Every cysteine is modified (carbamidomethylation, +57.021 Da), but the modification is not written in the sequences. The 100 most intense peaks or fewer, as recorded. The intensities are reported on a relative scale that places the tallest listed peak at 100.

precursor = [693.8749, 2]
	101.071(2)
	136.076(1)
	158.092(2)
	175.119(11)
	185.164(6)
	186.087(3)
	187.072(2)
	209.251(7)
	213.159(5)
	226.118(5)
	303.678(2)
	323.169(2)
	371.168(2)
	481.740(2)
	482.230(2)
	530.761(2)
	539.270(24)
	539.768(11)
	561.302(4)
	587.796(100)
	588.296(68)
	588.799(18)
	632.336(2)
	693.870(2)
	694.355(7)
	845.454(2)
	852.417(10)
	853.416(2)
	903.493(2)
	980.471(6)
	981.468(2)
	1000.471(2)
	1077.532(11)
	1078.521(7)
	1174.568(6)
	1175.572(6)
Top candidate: VLPPQGYATIGDR [confident]
PTMs: none
Chemical formula: C62H99N17O19
Precursor error: +3.6 ppm
Explained intensity: 91%
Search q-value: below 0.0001
Measured neutral mass: 1385.735 Da
Stretches of unproven order: V1-L2, G6-Y7, T9-D12
Annotation: y1 +R (175.119), y5 (561.302), y6 +A (632.336), y8 +GY (852.417), y9 +Q (980.471), y10 +P (1077.532), y10 2+ (539.270), y11 +P (1174.568), y11 2+ (587.796), b2 +VL (213.159), y1-NH3 (158.092), y9-H2O 2+ (481.740), y9-NH3 2+ (482.230), y10-NH3 2+ (530.761), a2 (185.164), p 2+ (693.870), internal QG (186.087), internal PQ (226.118), internal PPQ (323.169), Imm-Q (101.071), Imm-Y (136.076), y10 2+ isotope (539.768), y11 2+ isotope (588.296), y11 2+ 2nd isotope (588.799), y8 isotope (853.416), y9 isotope (981.468), y11 isotope (1175.572)

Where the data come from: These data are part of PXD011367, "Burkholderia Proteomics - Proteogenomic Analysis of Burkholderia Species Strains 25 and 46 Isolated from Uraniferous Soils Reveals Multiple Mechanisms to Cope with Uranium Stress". The sample was taken from Burkholderia sp. H5.7(2011). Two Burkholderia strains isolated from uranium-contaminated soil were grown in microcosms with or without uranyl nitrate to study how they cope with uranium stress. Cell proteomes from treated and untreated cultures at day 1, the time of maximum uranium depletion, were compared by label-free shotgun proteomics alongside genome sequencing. Recorded for this sample: strain: SRS-46; genome: SAMN08567954; material: cells; treatment: uranyl nitrate; dose: 1000 µM uranium; time: 1 day; medium: 4 M medium with 0.04% yeast extract. Cleavage enzyme: trypsin. Mass spectrometer: Q Exactive.